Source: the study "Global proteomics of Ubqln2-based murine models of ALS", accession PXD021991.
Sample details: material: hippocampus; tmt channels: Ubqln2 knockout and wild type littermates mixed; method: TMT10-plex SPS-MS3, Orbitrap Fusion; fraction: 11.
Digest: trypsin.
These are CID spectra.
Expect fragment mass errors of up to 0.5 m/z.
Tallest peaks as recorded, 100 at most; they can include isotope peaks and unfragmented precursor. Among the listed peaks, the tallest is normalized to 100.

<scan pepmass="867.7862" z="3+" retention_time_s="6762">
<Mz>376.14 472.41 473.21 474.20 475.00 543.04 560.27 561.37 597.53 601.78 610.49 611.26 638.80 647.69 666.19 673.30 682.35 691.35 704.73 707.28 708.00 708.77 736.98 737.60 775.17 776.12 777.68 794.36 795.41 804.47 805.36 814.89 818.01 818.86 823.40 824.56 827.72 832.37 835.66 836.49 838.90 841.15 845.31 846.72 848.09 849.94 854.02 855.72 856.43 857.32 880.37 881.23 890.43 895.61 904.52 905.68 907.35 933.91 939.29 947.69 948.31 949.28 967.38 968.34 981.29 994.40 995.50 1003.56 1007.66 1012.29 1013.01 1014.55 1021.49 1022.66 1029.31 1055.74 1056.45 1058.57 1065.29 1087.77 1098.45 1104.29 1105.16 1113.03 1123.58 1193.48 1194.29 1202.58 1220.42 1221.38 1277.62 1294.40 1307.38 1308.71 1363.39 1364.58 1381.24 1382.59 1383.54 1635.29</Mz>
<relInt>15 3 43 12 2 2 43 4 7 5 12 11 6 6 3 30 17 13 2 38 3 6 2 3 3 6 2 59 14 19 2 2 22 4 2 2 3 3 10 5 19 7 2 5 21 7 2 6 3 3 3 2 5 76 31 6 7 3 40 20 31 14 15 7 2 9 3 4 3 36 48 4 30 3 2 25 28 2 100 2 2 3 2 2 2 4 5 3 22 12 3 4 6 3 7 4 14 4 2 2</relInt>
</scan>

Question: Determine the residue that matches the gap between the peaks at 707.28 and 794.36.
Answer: With a residue mass of 87.03, serine (S) matches the gap of 87.08.

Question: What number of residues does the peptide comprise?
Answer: 20 residues.

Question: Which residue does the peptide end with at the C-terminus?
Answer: K (lysine).

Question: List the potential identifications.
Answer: (+229.16)-HEGLAETPETSPESLSFSPK(+229.16)
Certainty: secure, 99%

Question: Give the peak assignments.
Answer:
376.14	y1
473.21	y2
474.20	y2 iso1
560.27	y3
561.37	y3 iso1
647.69	b10++
666.19	b4
682.35	b11-H2O++
691.35	b11++
704.73	y11++
707.28	y4
794.36	y5
795.41	y5 iso1
804.47	b13++
818.01	y13++
838.90	b14-H2O++
848.09	b14++
890.43	y6-NH3
895.61	b15-H2O++
904.52	b15++
907.35	y6
948.31	b16++
967.38	b7
994.40	y7
995.50	y7 iso1
1012.29	b17-H2O++
1021.49	b17++
1056.45	b18-H2O++ or b18-NH3++
1065.29	b18++
1123.58	y8
1193.48	b9
1202.58	y9-H2O
1220.42	y9
1221.38	y9 iso1

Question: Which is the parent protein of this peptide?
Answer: Ankyrin-2 (ANK2, Q01484, Homo sapiens), residues 2233 to 2252; number of other genes with the same peptide: 1.

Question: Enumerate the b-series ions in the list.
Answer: b4, b7, b9, b10, b11, b13, b14, b15, b16, b17 and b18.

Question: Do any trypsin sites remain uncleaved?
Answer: Missed sites: 0.